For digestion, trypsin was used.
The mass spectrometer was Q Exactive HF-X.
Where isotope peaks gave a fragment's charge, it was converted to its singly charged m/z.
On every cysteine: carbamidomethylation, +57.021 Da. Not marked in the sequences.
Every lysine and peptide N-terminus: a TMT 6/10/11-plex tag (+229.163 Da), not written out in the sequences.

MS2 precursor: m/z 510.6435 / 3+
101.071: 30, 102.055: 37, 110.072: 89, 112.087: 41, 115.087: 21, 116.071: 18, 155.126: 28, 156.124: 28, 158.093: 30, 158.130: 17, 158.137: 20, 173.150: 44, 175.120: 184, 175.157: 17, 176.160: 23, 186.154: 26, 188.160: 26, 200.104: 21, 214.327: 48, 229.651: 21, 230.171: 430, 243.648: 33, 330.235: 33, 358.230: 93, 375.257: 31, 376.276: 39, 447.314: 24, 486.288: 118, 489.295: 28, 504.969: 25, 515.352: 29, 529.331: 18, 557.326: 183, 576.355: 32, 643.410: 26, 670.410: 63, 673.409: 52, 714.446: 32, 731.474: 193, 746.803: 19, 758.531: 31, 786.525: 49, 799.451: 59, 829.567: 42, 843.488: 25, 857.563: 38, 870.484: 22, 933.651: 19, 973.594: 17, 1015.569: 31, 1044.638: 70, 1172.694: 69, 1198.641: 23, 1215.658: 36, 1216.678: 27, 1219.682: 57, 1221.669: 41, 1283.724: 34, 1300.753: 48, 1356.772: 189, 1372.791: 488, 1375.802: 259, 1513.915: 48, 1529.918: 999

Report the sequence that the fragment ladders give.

The precursor appears at m/z 510.6435 with charge 3+; its neutral mass is 1528.909 Da.

The y series goes from the C-terminus, and its starting value is water plus a proton (19.018):
y1 175.120: +156.102 = R
y 731.474: +556.354 = a stretch of undetermined residues
y 973.594: +242.120 = a gap that may be E + L/I, or N + Q (this step gives no order)
y 1044.638: +71.044 = A
y 1172.694: +128.056 = Q
Step from the final y ion to the whole peptide (MH+): 357.22 = Q with the terminal +229.16

The b series goes from the N-terminus, and its starting value is a proton (1.007):
b1 358.230: +357.223 = Q with the terminal +229.16
b2 486.288: +128.058 = Q
b3 557.326: +71.038 = A
b4 670.410: +113.084 = L/I
b5 799.451: +129.041 = E
b6 870.484: +71.033 = A
End of the b ladder to MH+ - H2O: 641.42 = a stretch of undetermined residues

Joining the ladders at b 870.484 and y 175.120: 485.32 = a gap that may be K(+229.16) + Q (this step gives no order)

From these steps alone: QQALEA<485.32>R. I and L are not distinguished.

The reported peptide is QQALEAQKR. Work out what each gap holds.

QK(tmt) accounts for the 485.32 gap (calc. 485.316).
The peptide's calculated mass is 1528.909 Da.

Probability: 99%
Interpreted peaks: [(101.071, "immonium Q"), (102.055, "immonium E"), (112.087, "immonium R-NH3"), (158.093, "y1-NH3"), (175.120, "y1"), (230.171, "whole tag"), (330.235, "a1"), (358.230, "b1"), (486.288, "b2"), (504.969, "prec-NH3(3+)"), (515.352, "y2-NH3"), (529.331, "a3"), (557.326, "b3"), (643.410, "y3-NH3"), (670.410, "b4"), (714.446, "y4-NH3"), (731.474, "y4"), (799.451, "b5"), (843.488, "y5-NH3"), (870.484, "b6"), (973.594, "y6"), (1044.638, "y7"), (1172.694, "y8"), (1529.918, "prec")]